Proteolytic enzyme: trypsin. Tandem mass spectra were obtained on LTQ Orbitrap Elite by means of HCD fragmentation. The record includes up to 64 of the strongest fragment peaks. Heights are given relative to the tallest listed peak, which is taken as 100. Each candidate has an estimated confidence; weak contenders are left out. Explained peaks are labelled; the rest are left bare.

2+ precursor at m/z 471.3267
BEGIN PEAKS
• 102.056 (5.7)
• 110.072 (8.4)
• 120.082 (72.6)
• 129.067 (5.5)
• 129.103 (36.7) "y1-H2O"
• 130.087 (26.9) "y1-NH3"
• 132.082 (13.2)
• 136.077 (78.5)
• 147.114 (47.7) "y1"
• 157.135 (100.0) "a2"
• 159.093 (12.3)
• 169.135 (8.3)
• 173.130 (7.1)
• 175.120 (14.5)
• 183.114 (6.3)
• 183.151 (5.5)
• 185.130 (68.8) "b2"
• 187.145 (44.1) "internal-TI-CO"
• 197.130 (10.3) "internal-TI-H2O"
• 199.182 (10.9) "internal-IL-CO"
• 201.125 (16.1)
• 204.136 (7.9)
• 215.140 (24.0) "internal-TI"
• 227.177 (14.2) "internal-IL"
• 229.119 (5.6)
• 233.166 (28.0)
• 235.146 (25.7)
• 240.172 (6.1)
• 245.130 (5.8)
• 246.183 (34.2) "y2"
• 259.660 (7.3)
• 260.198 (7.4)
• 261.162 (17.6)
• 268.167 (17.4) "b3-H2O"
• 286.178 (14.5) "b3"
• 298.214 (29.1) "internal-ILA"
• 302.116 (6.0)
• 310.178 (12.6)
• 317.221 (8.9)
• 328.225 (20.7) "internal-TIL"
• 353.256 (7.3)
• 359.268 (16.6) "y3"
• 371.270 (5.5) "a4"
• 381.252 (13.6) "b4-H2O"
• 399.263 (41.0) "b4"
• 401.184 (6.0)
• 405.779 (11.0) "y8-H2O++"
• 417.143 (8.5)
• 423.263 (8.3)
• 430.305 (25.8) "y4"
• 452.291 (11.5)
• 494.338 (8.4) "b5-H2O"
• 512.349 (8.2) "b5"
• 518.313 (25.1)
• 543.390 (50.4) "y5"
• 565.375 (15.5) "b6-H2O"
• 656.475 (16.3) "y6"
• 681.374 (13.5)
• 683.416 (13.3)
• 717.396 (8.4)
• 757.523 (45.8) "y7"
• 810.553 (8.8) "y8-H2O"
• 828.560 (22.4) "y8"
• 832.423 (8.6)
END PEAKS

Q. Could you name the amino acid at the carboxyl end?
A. K = lysine.

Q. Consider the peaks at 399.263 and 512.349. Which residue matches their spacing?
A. Gap of 113.086 observed, consistent with residue mass 113.084 for leucine or isoleucine (L/I).

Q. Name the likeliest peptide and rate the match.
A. LATILAIVK
Assignment confidence: near certain, 99%

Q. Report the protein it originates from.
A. FG-nucleoporin (CAALFM_CR02610CA, A0A1D8PS91), residues 440 to 448.

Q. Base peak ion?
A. The identity of the m/z 157.135 peak is a2: the first 2 residues (LA), charge 1+, minus CO.

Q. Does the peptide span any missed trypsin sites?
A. Missed sites: 0.

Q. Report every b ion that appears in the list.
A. b2, b3, b4 and b5.